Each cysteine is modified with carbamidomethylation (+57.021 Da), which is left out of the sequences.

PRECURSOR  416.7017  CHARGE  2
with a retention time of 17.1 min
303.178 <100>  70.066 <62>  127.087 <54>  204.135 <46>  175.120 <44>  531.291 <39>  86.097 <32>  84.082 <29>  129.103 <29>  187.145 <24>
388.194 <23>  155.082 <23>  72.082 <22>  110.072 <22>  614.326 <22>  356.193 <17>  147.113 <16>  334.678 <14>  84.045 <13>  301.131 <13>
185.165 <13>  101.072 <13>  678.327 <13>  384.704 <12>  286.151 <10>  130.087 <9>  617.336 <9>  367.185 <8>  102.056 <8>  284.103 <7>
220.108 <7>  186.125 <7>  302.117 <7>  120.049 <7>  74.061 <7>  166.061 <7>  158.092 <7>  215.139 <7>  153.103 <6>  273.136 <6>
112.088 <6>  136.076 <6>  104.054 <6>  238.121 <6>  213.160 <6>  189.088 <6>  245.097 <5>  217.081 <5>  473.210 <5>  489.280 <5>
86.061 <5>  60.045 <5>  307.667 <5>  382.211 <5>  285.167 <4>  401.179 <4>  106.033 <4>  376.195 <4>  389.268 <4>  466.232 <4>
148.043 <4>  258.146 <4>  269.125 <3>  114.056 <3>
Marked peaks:
y1 +R: 175.120
y2 +Q: 303.178
y4 +LD: 531.291
y5 +M(ox): 678.327
y6++ +P: 388.194
b2 +GP: 155.082
b3 +M(ox): 302.117
y1-NH3: 158.092
y2-H2O: 285.167
y2-NH3: 286.151
y3-NH3: 401.179
y5-CH4SO: 614.326
y6-CH4SO++: 356.193
b3-CH4SO: 238.121
b5-CH4SO: 466.232
a2: 127.087
parent-CH4SO++: 384.704
internal PM(ox): 245.097
internal PM(ox)LD: 473.210
imm(P): 70.066
imm(Q-NH3): 84.045
imm(L/I): 86.097
imm(Q): 101.072
imm(M): 104.054
imm(R-NH3): 112.088
Top hit: GPM(ox)LDQR [moderate]; GPM(ox)IDQR [very weak]
Leucine and isoleucine cannot be told apart here.

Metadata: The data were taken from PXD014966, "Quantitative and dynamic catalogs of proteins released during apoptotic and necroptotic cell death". The material is from Homo sapiens. Recorded for this sample: time: 7 h; method: label-free. Proteolysis was carried out with trypsin. These are HCD spectra.